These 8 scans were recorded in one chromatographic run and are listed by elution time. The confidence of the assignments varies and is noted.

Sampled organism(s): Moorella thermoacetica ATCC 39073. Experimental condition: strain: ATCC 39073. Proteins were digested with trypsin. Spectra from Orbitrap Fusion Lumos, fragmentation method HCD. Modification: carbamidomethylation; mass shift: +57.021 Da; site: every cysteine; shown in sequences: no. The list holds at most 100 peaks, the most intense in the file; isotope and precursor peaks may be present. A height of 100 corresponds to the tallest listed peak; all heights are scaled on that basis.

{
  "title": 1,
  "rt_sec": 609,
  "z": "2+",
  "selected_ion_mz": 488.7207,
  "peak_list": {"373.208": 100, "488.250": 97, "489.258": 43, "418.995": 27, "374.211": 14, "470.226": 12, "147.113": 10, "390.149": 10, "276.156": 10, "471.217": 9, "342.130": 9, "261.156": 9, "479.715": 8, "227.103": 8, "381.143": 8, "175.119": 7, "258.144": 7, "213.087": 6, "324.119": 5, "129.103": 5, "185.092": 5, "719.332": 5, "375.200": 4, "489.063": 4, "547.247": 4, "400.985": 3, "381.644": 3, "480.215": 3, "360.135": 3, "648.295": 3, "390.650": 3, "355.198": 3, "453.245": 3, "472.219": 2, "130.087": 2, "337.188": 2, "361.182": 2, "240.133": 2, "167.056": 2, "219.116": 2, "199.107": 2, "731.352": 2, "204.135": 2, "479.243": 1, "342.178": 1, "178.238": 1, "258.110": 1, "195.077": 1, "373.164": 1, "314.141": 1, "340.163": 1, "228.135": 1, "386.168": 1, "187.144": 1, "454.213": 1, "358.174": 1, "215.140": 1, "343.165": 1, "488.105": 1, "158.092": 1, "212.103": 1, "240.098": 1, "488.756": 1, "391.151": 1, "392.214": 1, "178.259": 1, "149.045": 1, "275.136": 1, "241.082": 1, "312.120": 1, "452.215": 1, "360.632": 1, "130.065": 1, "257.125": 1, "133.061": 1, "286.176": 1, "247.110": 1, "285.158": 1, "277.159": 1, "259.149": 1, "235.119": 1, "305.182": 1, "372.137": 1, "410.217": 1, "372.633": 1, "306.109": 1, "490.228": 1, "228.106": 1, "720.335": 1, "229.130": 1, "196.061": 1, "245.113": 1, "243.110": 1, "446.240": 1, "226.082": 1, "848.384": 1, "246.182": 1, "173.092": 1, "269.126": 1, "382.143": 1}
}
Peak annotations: 158.092 -> y1-NH3, 175.119 -> y1, 240.098 -> b2-H2O, 241.082 -> b2-NH3, 258.110 -> b2, 312.120 -> b3-NH3, 361.182 -> y3, 479.715 -> precursor-H2O^2+, 480.215 -> precursor-H2O^2+ 13C, 547.247 -> y5, 648.295 -> y6, 719.332 -> y7, 720.335 -> y7 13C
Putative peptide: QEATGEGER, highly likely
Calculated mass: 975.4258 Da | Residues the ladder does not order: Q1-E2, G5-E6, G7-E8

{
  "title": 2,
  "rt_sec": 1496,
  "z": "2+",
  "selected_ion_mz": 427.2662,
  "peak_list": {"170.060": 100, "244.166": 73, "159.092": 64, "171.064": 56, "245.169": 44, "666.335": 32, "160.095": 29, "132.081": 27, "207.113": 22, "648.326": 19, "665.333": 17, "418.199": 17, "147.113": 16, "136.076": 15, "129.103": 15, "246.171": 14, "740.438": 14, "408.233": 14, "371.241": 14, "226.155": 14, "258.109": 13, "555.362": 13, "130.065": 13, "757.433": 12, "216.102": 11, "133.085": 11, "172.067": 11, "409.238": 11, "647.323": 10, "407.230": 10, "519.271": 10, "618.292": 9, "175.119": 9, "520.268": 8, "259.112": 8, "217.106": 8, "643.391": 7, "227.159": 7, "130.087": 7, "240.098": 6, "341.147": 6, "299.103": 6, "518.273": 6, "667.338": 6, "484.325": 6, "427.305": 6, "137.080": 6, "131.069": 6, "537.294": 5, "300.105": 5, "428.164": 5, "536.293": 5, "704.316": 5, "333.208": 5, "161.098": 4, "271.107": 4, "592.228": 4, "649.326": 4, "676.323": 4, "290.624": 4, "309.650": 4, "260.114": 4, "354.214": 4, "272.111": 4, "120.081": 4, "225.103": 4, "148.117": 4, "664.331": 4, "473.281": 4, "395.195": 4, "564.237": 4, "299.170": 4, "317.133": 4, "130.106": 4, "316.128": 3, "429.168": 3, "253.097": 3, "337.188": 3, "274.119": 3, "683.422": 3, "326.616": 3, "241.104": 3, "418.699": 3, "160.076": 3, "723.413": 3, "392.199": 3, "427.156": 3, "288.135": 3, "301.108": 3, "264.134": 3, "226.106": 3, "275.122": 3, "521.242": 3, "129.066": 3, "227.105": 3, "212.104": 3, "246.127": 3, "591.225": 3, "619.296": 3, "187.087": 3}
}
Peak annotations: 175.119 -> y1, 299.170 -> b3, 354.214 -> y3-NH3, 371.241 -> y3, 484.325 -> y4, 555.362 -> y5, 683.422 -> y6, 723.413 -> y7-NH3, 740.438 -> y7
Putative peptide: LGQAIPVR, highly likely
Calculated mass: 852.5181 Da | Residues the ladder does not order: P6-V7

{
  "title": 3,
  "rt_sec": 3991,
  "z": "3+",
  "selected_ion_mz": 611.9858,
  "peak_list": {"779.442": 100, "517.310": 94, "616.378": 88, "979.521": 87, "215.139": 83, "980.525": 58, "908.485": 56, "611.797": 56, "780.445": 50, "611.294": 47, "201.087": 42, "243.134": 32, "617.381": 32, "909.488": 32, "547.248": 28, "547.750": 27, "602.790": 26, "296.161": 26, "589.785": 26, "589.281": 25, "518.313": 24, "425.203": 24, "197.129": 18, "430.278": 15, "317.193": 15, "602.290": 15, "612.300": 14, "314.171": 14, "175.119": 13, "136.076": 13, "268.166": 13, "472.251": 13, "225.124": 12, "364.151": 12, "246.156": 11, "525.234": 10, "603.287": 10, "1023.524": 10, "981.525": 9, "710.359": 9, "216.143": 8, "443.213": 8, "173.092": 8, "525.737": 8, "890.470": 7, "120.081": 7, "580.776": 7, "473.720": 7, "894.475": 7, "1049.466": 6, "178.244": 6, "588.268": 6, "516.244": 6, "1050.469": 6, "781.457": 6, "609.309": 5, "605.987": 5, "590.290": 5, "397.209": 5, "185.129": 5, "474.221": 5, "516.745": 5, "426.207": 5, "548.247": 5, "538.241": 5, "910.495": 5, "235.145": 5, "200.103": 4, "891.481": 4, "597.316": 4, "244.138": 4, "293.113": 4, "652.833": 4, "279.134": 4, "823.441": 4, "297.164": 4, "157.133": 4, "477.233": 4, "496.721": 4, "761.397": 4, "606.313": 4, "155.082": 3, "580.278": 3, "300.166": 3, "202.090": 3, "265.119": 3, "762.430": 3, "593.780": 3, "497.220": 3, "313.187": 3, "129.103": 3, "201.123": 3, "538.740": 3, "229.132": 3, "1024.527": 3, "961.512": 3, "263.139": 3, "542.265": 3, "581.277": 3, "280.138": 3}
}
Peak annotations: 175.119 -> y1, 200.103 -> b2, 229.132 -> y2-NH3, 246.156 -> y2, 296.161 -> b3-NH3, 297.164 -> b3-NH3 13C, 313.187 -> b3, 472.251 -> y4, 597.316 -> y11^2+, 605.987 -> precursor-H2O^3+, 606.313 -> precursor-NH3^3+, 609.309 -> y5, 652.833 -> y12-NH3^2+, 710.359 -> y6, 823.441 -> y7, 894.475 -> y8, 1023.524 -> y9, 1024.527 -> y9 13C
Putative peptide: QALAEQGIEALTHPEAR, highly likely
Calculated mass: 1832.9381 Da | Residues the ladder does not order: Q1-A2, A4-Q6, G7-I8, P14-E15
Probable second peptide in the scan: ELAEYVSLAAR, charge 2, m/z 611.33; its peaks: 243.134 -> b2, 314.171 -> b3, 317.193 -> y3, 430.278 -> y4, 443.213 -> b4, 517.310 -> y5, 616.378 -> y6, 779.442 -> y7, 908.485 -> y8, 979.521 -> y9

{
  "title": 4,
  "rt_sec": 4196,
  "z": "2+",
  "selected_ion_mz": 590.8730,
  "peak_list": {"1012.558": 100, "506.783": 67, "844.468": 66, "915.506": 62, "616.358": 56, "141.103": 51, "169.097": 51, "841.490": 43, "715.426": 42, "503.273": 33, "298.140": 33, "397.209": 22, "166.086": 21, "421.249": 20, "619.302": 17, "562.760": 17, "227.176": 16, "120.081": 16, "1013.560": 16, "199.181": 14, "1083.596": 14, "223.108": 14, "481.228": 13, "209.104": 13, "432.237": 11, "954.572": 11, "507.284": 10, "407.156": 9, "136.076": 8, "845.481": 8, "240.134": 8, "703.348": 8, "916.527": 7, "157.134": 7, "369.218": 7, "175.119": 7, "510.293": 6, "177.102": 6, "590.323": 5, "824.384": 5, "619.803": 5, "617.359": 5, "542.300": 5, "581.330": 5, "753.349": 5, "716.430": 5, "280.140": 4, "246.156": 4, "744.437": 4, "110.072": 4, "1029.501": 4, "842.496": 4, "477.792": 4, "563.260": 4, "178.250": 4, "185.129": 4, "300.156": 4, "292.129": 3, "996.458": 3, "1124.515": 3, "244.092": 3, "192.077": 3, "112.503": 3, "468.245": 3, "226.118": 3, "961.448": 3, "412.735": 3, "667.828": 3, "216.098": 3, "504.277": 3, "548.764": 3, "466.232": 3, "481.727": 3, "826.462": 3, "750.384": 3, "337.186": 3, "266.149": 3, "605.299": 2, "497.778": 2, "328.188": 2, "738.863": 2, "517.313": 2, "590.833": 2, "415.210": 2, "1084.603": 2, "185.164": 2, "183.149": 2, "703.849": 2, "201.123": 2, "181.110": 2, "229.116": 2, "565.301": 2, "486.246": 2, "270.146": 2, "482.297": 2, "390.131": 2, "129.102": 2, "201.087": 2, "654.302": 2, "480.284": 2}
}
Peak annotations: 175.119 -> y1, 199.181 -> a2, 227.176 -> b2, 412.735 -> y7-NH3^2+, 421.249 -> y7^2+, 477.792 -> y8^2+, 517.313 -> y4, 744.437 -> y6, 841.490 -> y7, 842.496 -> y7 13C, 954.572 -> y8
Putative peptide: LILPQVQTLR, highly likely
Calculated mass: 1179.7339 Da | Residues the ladder does not order: Q5-V6, Q7-L9

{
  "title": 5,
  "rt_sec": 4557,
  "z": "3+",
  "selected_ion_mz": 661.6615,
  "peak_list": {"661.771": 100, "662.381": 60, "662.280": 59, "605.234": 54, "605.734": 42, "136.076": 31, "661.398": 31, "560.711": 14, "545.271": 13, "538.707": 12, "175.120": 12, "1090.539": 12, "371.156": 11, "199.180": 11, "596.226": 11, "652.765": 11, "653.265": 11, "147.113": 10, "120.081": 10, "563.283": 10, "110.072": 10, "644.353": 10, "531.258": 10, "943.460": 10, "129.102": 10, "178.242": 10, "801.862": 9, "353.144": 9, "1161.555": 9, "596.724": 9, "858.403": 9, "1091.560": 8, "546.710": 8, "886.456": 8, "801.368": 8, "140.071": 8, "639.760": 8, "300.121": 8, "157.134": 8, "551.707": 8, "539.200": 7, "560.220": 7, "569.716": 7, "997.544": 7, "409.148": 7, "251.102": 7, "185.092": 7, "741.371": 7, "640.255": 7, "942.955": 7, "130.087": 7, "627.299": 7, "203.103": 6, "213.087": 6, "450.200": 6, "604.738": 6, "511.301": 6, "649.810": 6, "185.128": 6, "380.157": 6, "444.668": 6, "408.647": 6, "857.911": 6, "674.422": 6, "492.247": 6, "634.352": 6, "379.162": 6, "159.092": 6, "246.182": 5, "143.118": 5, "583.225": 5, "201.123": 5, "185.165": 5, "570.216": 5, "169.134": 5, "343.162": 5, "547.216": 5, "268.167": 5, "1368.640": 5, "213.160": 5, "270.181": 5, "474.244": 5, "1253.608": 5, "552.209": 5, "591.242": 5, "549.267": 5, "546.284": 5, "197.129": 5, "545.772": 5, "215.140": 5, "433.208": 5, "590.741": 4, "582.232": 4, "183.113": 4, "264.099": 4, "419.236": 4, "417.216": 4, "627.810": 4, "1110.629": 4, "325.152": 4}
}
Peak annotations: 110.072 -> imm H, 120.081 -> imm F, 129.102 -> y1-H2O, 130.087 -> y1-NH3, 136.076 -> imm Y, 147.113 -> y1, 203.103 -> a2, 213.087 -> b2-H2O, 246.182 -> y2, 300.121 -> b3-H2O, 371.156 -> b4-H2O, 511.301 -> y4, 741.371 -> y12^2+, 886.456 -> y7, 1090.539 -> y9, 1253.608 -> y10, 1368.640 -> y11
Putative peptide: ETSAILDYGFNNFHQVK, more likely than not; ETSALLDYGFNNFHQVK, less likely
I/L variants: identical fragment masses.

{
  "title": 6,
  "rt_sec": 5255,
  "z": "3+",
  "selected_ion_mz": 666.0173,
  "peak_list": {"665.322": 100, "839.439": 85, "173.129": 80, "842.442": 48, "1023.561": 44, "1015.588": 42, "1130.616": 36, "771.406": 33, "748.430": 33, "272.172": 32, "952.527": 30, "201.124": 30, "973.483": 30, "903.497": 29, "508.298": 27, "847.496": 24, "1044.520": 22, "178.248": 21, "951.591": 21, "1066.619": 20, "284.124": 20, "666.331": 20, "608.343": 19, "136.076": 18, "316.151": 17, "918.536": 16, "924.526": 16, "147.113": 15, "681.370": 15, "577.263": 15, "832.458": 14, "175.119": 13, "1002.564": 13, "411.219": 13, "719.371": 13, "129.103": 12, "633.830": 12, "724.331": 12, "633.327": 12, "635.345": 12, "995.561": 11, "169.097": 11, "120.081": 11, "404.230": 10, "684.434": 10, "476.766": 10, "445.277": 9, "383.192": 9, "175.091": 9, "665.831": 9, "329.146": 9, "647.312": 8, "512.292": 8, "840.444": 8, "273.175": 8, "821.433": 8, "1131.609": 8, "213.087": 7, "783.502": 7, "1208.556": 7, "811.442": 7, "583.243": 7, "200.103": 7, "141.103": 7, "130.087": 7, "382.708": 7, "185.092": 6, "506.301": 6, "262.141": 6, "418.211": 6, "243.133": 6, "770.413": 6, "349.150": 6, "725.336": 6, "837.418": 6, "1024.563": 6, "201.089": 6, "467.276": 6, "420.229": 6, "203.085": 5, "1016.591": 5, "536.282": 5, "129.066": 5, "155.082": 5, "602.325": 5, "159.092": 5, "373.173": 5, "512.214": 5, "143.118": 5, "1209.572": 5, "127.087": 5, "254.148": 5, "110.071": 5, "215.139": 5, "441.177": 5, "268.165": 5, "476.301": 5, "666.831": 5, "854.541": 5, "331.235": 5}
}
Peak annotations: 129.103 -> y1-H2O, 130.087 -> y1-NH3, 136.076 -> imm Y, 147.113 -> y1, 316.151 -> int VDT, 331.235 -> y3, 349.150 -> int YNA, 373.173 -> int VDTG, 382.708 -> b7-H2O^2+, 411.219 -> b8-H2O^2+, 441.177 -> int YYN, 445.277 -> y4, 467.276 -> b4, 476.766 -> b9^2+, 512.214 -> int AYYN, 608.343 -> y5, 681.370 -> b6, 771.406 -> y6, 811.442 -> a8, 821.433 -> b8-H2O, 839.439 -> b8, 840.444 -> b8 13C, 842.442 -> y7, 924.526 -> a9, 952.527 -> b9, 973.483 -> y8, 995.561 -> a10, 1023.561 -> b10, 1024.563 -> b10 13C, 1044.520 -> y9
Putative peptide: RPVNVDTGLAMAYYNALK, almost certain
Calculated mass: 1995.0248 Da | Residues the ladder does not order: R1-N4, V5-D6, T7-G8, A16-L17
Probable second peptide in the scan: AGAEVALSEVWAK, charge 2, m/z 665.86; its peaks: 129.066 -> b2, 200.103 -> b3, 329.146 -> b4, 404.230 -> y3, 719.371 -> y6, 832.458 -> y7, 903.497 -> y8, 1002.564 -> y9, 1131.609 -> y10

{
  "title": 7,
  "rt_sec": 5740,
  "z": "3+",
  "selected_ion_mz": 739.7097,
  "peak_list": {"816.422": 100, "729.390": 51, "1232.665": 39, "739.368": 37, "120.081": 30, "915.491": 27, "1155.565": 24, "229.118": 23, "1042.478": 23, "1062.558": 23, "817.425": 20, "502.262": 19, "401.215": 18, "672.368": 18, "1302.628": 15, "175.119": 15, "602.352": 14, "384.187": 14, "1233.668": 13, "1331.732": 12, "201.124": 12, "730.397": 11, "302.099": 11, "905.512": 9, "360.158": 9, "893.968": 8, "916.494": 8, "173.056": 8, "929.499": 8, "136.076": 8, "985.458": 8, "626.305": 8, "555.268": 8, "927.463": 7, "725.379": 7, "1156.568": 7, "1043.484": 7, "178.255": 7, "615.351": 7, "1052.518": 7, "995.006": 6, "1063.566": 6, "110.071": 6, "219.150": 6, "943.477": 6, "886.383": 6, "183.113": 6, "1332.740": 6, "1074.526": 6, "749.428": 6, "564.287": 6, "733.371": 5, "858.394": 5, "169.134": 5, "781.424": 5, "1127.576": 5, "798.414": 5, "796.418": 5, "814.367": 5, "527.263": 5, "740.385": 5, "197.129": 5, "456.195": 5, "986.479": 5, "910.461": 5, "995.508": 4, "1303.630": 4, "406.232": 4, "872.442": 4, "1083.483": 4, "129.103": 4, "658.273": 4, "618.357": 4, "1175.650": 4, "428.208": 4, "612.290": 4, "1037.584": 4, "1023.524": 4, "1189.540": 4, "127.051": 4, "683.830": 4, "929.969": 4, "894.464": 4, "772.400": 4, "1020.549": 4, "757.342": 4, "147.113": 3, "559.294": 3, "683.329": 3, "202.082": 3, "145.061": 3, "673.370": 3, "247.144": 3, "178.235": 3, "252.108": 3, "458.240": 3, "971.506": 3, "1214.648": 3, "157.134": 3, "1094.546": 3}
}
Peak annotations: 110.071 -> imm H, 120.081 -> imm F, 127.051 -> int SG-H2O, 145.061 -> int SG, 175.119 -> y1, 201.124 -> a2, 202.082 -> int SGG, 219.150 -> int FV-CO, 229.118 -> b2, 247.144 -> int FV, 252.108 -> int NH, 360.158 -> b3, 384.187 -> y3-NH3, 401.215 -> y3, 502.262 -> y4, 615.351 -> y5, 672.368 -> y6, 673.370 -> y6 13C, 729.390 -> y7, 730.397 -> y7 13C, 798.414 -> y8-H2O, 816.422 -> y8, 817.425 -> y8 13C, 858.394 -> a8, 886.383 -> b8, 893.968 -> y17^2+, 894.464 -> y17^2+ 13C, 915.491 -> y9, 916.494 -> y9 13C, 985.458 -> b9, 995.006 -> y19^2+, 995.508 -> y19^2+ 13C, 1042.478 -> b10, 1043.484 -> b10 13C, 1052.518 -> y20^2+, 1062.558 -> y10, 1063.566 -> y10 13C, 1155.565 -> b11, 1156.568 -> b11 13C, 1175.650 -> y11, 1214.648 -> y12-H2O, 1232.665 -> y12, 1233.668 -> y12 13C, 1302.628 -> b12, 1303.630 -> b12 13C, 1331.732 -> y13, 1332.740 -> y13 13C
Putative peptide: LDMAGFNHVGIFVSGGLTPER, almost certain
Calculated mass: 2216.1048 Da | Residues the ladder does not order: G5-H8, P19-E20

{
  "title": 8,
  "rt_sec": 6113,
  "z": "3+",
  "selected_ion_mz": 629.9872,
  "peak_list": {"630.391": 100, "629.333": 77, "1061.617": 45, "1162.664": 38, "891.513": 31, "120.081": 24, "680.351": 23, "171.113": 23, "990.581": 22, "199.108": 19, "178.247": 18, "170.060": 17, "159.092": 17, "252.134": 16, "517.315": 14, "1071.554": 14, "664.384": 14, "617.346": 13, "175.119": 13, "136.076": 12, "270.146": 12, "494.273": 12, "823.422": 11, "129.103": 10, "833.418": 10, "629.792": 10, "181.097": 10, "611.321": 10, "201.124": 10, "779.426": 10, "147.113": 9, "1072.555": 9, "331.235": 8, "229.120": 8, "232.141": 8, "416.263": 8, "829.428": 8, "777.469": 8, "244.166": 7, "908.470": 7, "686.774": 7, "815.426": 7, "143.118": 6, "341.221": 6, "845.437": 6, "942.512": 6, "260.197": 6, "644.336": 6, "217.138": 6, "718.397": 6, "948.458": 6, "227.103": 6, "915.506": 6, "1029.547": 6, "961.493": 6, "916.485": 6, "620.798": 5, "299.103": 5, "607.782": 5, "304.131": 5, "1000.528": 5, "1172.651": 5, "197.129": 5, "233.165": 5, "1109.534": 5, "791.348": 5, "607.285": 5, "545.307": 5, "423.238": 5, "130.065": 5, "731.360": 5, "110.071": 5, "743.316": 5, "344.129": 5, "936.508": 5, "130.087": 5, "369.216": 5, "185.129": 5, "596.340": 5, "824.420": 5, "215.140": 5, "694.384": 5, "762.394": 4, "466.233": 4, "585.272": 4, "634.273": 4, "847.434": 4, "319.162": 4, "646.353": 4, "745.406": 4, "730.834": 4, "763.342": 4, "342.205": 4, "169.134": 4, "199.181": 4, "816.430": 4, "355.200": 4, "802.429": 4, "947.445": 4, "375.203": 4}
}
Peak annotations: 120.081 -> imm F, 136.076 -> imm Y, 159.092 -> imm W, 175.119 -> y1, 423.238 -> y3, 494.273 -> y4, 680.351 -> y5, 762.394 -> y6-NH3, 779.426 -> y6, 815.426 -> b7-H2O, 816.430 -> b7-H2O 13C, 833.418 -> b7, 908.470 -> y7, 1109.534 -> b9
Putative peptide: AFKPEPYFEVWATFR, almost certain
Calculated mass: 1886.9356 Da | Protein: DNA topoisomerase (Moth_0349, Q2RLK6) | Position in protein: 109-123 | Residues the ladder does not order: A1-Y7, T13-F14